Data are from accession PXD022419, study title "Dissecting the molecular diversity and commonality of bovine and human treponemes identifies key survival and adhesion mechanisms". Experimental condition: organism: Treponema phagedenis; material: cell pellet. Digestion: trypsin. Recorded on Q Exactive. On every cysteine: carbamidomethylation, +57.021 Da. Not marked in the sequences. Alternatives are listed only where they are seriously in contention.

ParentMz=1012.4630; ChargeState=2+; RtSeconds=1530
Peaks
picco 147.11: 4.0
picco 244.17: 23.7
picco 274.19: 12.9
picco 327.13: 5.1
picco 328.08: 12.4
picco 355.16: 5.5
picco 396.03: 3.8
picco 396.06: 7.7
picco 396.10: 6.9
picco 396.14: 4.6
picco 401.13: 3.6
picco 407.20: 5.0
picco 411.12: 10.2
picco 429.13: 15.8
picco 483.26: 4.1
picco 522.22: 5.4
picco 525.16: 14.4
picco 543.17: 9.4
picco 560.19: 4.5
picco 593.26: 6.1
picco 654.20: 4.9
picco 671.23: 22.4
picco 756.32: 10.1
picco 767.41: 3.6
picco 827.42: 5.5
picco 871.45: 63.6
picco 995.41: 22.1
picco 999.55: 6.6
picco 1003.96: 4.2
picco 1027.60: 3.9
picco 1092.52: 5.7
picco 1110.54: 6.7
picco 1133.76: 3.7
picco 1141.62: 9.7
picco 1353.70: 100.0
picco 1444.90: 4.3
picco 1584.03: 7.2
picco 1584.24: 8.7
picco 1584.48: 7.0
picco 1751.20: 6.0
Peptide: DN(-nh3)DTNQPDAAKPAEQTTPK 70%
Measured neutral mass: 2022.911 Da
Peak assignments: 1353.70 y13 | 871.45 y8 | 244.17 y2 | 671.23 b6 | 429.13 b4 | 525.16 b5-H2O | 328.08 b3 | 411.12 b4-H2O | 1141.62 y11 | 543.17 b5 | 999.55 y9 | 355.16 PDAA internal | 654.20 b6-NH3 | 1003.96 p-NH3++ | 483.26 PDAAK internal | 147.11 y1 | 401.13 a4